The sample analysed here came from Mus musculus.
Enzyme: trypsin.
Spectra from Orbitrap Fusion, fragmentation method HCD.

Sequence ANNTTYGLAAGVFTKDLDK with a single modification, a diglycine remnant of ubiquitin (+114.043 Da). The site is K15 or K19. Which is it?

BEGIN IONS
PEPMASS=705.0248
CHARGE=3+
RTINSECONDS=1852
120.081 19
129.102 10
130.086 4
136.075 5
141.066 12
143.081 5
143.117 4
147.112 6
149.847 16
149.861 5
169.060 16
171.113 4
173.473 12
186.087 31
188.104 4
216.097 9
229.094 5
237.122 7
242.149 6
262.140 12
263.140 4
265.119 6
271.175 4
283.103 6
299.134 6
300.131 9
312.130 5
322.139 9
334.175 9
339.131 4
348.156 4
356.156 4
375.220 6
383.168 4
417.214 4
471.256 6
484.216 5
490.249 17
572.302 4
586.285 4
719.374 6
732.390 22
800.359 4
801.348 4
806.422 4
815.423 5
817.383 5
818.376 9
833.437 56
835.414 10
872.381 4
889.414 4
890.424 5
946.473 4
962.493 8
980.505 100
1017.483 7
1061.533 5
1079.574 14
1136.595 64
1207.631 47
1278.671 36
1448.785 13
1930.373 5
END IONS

The modified residue is K15: ANNTTYGLAAGVFTK[GG]DLDK. There is a fit between y(1) at 147.112, y(2) at 262.140 and y(4) at 490.249 and K15, and none between y(1) at 147.112, y(2) at 262.140 and y(4) at 490.249 and K19.

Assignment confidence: 99%
Ion assignments: {"120.081": "imm F", "129.102": "y(1)-H2O", "130.086": "y(1)-NH3", "136.075": "imm Y", "143.081": "int AA", "143.117": "int GL-CO", "147.112": "y(1)", "169.060": "b(2)-NH3", "171.113": "int GL", "186.087": "b(2)", "188.104": "int NT-CO", "216.097": "int NT", "229.094": "int NN", "237.122": "int TY-CO", "242.149": "int GLA", "262.140": "y(2)", "265.119": "int TY", "283.103": "b(3)-NH3", "300.131": "b(3)", "322.139": "int TYG", "334.175": "int YGL", "375.220": "y(3)", "383.168": "b(4)-H2O", "471.256": "int K[GG]DL", "484.216": "b(5)-H2O", "490.249": "y(4)", "572.302": "int TK[GG]DL", "586.285": "int K[GG]DLD", "732.390": "y(5)", "806.422": "y(14)(2+)", "815.423": "y(6)-H2O", "817.383": "b(8)-H2O", "818.376": "b(8)-NH3", "833.437": "y(6)", "889.414": "b(9)-NH3", "890.424": "b(9)-NH3 M+1", "962.493": "y(7)-H2O", "980.505": "y(7)", "1079.574": "y(8)", "1136.595": "y(9)", "1207.631": "y(10)", "1278.671": "y(11)", "1448.785": "y(13)"}